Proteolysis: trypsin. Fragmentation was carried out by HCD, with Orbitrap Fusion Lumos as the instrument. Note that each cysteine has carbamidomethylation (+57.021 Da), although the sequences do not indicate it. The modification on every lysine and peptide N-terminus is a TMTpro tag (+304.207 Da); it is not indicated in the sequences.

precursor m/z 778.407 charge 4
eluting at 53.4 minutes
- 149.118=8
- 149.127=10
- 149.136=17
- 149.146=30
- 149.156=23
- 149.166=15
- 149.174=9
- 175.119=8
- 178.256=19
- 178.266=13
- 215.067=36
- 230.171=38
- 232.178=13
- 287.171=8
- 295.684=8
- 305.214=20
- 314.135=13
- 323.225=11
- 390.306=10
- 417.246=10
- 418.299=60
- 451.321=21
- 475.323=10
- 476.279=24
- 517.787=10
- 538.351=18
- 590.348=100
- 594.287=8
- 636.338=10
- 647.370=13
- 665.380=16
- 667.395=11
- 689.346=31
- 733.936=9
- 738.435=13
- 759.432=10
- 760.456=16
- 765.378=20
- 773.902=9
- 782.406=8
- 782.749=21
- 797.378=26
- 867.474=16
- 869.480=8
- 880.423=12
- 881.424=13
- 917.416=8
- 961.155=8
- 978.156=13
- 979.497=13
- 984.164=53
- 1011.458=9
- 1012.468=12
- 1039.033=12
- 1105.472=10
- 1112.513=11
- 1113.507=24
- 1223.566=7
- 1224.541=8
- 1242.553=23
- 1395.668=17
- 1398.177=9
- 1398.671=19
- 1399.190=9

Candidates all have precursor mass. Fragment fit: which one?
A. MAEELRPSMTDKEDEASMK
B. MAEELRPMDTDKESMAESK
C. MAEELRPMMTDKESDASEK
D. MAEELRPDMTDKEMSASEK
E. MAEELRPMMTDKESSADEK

Select B (MAEELRPMDTDKESMAESK). Matching the b and y ions to the spectrum gives 7 for A, 14 for B, 8 for C, 12 for D and 7 for E.

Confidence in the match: secure, 99%
Labelled peaks: 305.214 (intact tag), 451.321 (y1+), 517.787 (b6++), 538.351 (y2+), 636.338 (b3+), 667.395 (y3+), 689.346 (b9++), 738.435 (y4+), 759.432 (y8++), 765.378 (b4+), 773.902 (prec-H2O++++), 782.749 (y15+++), 797.378 (b11++), 867.474 (y10++), 869.480 (y5+), 1039.033 (y13++)